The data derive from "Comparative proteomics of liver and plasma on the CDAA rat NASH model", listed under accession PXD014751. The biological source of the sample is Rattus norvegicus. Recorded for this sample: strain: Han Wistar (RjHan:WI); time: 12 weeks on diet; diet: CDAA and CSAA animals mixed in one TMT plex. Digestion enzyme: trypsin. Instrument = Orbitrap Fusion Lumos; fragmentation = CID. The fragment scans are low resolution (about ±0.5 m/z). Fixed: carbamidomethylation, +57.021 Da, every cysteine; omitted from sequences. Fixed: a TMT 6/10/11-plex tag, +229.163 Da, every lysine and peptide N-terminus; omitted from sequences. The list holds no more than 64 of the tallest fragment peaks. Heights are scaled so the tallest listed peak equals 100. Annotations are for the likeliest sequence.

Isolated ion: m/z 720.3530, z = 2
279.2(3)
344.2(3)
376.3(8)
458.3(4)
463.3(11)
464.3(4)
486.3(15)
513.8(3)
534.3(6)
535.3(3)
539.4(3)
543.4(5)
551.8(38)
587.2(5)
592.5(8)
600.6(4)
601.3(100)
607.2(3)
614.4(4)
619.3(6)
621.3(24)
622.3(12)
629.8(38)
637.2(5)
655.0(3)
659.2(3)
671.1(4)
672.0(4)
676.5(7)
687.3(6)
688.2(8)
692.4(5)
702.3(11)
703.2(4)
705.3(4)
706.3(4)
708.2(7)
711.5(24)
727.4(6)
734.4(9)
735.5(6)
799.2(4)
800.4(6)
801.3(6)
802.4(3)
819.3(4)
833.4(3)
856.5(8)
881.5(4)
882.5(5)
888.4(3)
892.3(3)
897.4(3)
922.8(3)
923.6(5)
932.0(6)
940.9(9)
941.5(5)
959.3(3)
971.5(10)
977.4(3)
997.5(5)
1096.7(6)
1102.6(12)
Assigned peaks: y8 at 897.4; y10 at 1096.7; b1 at 344.2; b3 at 543.4; b4 at 614.4; b5 at 727.4; b6 at 856.5; b7 at 971.5; b8 at 1102.6; p-H2O 2+ at 711.5
Call: NAQAIEDMVGY
Match probability: 90%
Could also be: nothing close
Modified residues: only the fixed ones | Theoretical neutral mass: 1438.6965 Da | Precursor mass error: -3.5 ppm | Cleavages seen: 7 of 10 | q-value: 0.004 | Observed mass: 1438.691 Da | Cleavage: one end was not made by the enzyme